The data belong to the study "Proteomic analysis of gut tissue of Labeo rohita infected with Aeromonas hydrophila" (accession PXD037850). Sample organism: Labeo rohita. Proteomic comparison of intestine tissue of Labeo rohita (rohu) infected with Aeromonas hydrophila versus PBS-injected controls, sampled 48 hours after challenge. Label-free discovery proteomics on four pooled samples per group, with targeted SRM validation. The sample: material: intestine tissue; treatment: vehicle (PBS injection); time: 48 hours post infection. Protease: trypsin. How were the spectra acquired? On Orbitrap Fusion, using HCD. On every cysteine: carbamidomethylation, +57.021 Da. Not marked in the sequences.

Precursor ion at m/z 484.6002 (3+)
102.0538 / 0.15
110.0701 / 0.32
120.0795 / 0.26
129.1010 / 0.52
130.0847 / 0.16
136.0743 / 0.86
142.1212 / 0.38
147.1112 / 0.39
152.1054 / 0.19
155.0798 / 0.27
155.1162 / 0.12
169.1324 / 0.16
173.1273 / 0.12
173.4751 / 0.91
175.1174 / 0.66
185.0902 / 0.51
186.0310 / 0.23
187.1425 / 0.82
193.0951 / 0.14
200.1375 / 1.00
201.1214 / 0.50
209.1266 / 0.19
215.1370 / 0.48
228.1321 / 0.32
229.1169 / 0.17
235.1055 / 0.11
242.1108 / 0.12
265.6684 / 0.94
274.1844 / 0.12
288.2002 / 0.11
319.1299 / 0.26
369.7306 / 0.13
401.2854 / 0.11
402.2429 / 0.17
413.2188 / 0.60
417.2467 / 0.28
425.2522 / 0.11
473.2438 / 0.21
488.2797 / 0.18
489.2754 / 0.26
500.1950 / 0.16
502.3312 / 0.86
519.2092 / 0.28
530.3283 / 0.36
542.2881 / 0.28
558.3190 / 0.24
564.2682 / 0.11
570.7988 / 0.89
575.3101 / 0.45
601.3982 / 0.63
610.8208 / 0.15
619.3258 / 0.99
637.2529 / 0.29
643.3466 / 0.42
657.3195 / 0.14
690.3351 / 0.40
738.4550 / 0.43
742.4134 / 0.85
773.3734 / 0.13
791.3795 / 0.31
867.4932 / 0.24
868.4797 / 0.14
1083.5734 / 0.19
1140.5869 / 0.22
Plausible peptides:
* LTPGSEEHVTIIR: 0.99
Modified residues: none
Chemical formula: C63H106N18O21
Intensity explained: 38%
Cleavages seen: 10 of 12
Peaks accounted for: 619.3258: y11 2+, 570.7988: y10 2+, 502.3312: y4, 187.1425: a2, 175.1174: y1, 601.3982: y5, 413.2188: y11 3+, 215.1370: b2, 738.4550: y6, 110.0701: H immonium, 637.2529: internal-PGSEEH, 542.2881: y9 2+, 867.4932: y7, 1140.5869: y10, 1083.5734: y9, 500.1950: internal-PGSEE, 102.0538: E immonium, 369.7306: y6 2+, 242.1108: internal-PGS, 288.2002: y2, 401.2854: y3